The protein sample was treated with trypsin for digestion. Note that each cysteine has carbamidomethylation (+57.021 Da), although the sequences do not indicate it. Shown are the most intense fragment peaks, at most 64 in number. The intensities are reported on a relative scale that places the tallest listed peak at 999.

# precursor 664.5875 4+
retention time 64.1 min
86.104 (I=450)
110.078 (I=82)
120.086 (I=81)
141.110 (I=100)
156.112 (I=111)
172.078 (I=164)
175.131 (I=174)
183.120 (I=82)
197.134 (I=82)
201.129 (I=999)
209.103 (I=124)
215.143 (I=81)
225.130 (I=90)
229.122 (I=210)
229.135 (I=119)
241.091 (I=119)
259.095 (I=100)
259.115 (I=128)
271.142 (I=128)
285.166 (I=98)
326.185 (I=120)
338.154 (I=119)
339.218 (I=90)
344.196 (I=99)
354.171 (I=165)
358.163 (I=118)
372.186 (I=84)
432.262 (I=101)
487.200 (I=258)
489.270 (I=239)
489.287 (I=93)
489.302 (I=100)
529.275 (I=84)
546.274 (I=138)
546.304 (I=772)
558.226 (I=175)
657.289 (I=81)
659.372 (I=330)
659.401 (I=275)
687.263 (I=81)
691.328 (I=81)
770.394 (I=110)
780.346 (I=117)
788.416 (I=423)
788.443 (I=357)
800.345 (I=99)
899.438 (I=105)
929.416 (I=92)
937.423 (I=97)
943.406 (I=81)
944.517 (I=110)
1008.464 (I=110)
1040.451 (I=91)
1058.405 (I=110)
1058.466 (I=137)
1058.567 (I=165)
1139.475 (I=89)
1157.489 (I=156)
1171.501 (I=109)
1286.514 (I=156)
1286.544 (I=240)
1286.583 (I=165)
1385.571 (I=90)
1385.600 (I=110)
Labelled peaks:
  201.13 a2
  209.10 int. AH
  229.12 b2
  259.10 int. EE
  271.14 int. NGV
  358.16 b3
  432.26 y4
  487.20 b4
  489.27 y5
  529.28 y6-17
  546.30 y6
  659.37 y7
  770.39 y8-18
  788.42 y8
  800.35 b7
  937.42 b8
  944.52 y10
  1008.46 b9
  1058.57 y11
  1171.50 b10
  1286.54 b11
  1385.60 b12
Top hit: DLEEIEAHAYDVVLNGVELGGGSIR (prob. 50%); DIEEIEAHAYDVVLNGVELGGGSIR (prob. 50%)
The I/L forms fit the peaks equally well.
Neutral mass: 2654.321 Da